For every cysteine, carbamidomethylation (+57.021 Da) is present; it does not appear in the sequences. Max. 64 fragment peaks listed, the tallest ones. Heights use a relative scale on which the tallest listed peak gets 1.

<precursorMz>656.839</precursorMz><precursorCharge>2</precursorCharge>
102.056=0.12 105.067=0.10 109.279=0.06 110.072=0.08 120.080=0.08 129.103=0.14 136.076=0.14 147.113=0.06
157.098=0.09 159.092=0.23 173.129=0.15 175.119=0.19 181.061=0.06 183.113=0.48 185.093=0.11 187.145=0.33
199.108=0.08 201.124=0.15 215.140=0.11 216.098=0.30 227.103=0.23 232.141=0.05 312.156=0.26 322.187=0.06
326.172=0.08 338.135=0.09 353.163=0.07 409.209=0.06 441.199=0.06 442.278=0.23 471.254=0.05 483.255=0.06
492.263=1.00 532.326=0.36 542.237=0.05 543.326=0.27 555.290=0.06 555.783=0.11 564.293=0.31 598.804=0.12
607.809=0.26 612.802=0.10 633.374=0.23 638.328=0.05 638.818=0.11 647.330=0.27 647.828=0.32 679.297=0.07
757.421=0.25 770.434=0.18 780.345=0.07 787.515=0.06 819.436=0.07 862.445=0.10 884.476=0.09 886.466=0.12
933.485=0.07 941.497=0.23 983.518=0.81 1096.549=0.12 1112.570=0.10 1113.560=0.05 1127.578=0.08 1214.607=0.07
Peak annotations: 175.119 [y1], 232.141 [y2], 442.278 [y4], 543.326 [y5], 757.421 [y7], 886.466 [y8], 983.518 [y9], 492.263 [y9^2+], 1112.570 [y10], 201.124 [b2], 483.255 [y9-18^2+], 183.113 [b2-18], 312.156 [b3-18], 409.209 [b4-18], 173.129 [a2], 199.108 [int TP], 227.103 [int Q[Deamidated]P], 326.172 [int PEV], 441.199 [int PEVD], 102.056 [E immonium]
Peptide call: VTQ[Deamidated]PEVDTPLGR
Estimated confidence: 98%
Close rivals: n/a
Molecular formula: C56H93N15O21
Calculated mass: 1311.6670 Da
Organism: Mus musculus

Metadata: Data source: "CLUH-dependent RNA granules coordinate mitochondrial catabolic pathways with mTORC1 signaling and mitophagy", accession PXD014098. Organism: Mus musculus. Recorded for this sample: material: primary hepatocytes; genotype: liver-specific Cluh knockout. Proteins were proteolysed with trypsin. Instrument: Q Exactive (fragmentation by HCD).